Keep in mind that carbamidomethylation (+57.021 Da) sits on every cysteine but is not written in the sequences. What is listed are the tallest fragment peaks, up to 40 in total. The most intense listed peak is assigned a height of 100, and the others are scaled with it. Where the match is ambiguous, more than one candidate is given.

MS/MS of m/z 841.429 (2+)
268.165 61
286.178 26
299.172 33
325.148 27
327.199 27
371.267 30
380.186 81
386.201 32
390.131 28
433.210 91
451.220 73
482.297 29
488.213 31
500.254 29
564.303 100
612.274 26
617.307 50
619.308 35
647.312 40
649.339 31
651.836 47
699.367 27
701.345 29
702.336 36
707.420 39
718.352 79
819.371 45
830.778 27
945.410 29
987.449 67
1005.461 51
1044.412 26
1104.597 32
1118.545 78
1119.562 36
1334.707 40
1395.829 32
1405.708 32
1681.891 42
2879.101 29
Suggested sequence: TQGNVFATDAILATLM(+15.99), probability 0.90
Elemental formula: C73H120N18O25S; Monoisotopic mass: 1680.8393 Da; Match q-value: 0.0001; Measured neutral mass: 1680.843 Da; Peptide ends: one end was not made by the enzyme; Stretches of unproven order: T1-V5, T8-A10, T14-M16
Peak annotations:
268.165,internal LAT-H2O
286.178,internal LAT
380.186,y3
433.210,y4-H2O
451.220,y4
500.254,b5
564.303,y5
647.312,b6
718.352,b7
987.449,b10-H2O
1005.461,b10
1118.545,b11

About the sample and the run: The sample originates from Mus musculus. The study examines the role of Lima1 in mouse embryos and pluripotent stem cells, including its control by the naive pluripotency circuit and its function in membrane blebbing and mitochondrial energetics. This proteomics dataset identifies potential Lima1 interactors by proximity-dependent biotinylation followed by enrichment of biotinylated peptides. Sample details: treatment: proximity-dependent biotinylation of Lima1 interactors; extract: anti-biotin antibody enrichment of biotinylated peptides. The protease used was trypsin. The instrument used was timsTOF Pro. Peaks come from MaxQuant's processed lists, in which most multiply charged fragments are given as 1+.